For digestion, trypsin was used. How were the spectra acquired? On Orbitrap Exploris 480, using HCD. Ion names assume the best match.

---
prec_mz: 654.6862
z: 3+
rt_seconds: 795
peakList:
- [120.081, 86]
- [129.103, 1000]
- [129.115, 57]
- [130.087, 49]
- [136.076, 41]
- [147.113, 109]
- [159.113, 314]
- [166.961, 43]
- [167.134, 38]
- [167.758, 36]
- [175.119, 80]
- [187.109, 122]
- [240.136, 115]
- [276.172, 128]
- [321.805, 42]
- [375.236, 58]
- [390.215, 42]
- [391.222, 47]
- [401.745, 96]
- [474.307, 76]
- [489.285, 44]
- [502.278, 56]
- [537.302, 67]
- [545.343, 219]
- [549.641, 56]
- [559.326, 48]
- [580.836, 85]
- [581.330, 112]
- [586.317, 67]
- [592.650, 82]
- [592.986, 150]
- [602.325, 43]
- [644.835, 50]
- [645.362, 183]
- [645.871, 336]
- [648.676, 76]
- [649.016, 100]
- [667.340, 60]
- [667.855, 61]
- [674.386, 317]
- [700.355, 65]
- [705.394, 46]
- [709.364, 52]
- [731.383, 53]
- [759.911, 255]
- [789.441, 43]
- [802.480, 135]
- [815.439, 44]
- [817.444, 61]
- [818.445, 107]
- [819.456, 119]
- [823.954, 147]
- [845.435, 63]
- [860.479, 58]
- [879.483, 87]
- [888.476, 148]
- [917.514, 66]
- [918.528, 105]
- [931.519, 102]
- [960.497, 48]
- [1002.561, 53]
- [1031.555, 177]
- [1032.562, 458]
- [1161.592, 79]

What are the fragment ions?
674.386 is y6 | 159.113 is a2 | 759.911 is y14(2+) | 545.343 is y5 | 592.986 is y16(3+) 13C | 888.476 is y16(2+) | 823.954 is y15(2+) | 802.480 is y7 | 187.109 is b2 | 931.519 is y8 | 649.016 is precursor-NH3(3+) | 401.745 is y7(2+) | 592.650 is y16(3+) | 175.119 is y1 | 474.307 is y4 | 648.676 is precursor-H2O(3+) | 537.302 is y10(2+) | 700.355 is b13-H2O(2+) | 667.340 is y12(2+) | 375.236 is y3 | 129.115 is immonium R | 731.383 is y13(2+) | 1002.561 is y9 | 709.364 is b13(2+) | 644.835 is b12(2+) | 960.497 is b9 | 815.439 is y15-NH3(2+)

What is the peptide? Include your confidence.
SVEKGKMEAAEKEAVLSR
Confidence in the match: very strong